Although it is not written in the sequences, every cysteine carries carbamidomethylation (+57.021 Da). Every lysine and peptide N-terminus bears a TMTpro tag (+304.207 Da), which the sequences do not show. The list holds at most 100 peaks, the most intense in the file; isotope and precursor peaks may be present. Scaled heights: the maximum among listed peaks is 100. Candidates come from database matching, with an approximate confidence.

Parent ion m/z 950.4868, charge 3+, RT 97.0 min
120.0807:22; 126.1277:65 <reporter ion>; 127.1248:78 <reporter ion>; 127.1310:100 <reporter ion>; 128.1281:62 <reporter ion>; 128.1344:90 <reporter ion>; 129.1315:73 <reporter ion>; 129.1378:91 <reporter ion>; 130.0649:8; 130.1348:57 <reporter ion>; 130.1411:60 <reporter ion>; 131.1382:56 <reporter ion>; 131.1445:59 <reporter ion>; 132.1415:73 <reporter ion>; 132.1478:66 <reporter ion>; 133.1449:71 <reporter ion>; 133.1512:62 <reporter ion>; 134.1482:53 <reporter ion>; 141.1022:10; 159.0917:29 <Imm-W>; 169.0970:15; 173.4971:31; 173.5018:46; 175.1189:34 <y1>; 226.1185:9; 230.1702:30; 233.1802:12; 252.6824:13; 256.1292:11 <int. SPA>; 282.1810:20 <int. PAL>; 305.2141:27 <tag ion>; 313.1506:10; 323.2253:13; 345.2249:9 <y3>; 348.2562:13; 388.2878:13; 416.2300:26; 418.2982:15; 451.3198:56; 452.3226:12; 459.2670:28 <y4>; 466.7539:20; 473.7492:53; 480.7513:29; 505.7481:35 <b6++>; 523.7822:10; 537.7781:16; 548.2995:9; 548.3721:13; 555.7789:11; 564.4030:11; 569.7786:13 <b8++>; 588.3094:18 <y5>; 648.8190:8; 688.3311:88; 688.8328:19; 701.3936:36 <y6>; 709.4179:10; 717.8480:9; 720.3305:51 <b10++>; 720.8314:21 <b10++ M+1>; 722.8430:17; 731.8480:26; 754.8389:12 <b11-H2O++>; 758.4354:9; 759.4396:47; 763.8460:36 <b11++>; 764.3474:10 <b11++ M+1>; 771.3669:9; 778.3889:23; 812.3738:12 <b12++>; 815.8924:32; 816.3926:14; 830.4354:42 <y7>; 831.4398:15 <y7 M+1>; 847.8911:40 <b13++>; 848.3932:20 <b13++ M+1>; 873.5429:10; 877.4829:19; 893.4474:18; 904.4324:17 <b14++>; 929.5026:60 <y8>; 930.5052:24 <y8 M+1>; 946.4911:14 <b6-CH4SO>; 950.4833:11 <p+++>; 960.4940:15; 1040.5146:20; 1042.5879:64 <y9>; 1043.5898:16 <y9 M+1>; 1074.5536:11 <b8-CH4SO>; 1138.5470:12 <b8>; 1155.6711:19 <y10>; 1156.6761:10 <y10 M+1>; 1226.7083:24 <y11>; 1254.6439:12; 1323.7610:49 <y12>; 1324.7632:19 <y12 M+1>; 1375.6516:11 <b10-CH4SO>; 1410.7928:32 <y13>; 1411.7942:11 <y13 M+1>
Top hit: RDTM[Oxidation]ADGAWDSPALLVELENAVR
Probability: 98%
Calculated monoisotopic mass: 2848.4350 Da
Matched intensity: 69%
Bond coverage: 14 of 22
Protein match: Neuronal pentraxin receptor (Nptxr, O35764)
Measured neutral mass: 2848.439 Da
Stretches of unproven order: R1-D6, G7-A8, W9-D10, A21-V22

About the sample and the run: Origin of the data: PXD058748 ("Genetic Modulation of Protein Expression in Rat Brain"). Taxon: Rattus norvegicus. Conditions of this sample: material: whole brain. The protein sample was treated with trypsin for digestion. Which instrument and fragmentation? Orbitrap Fusion and HCD.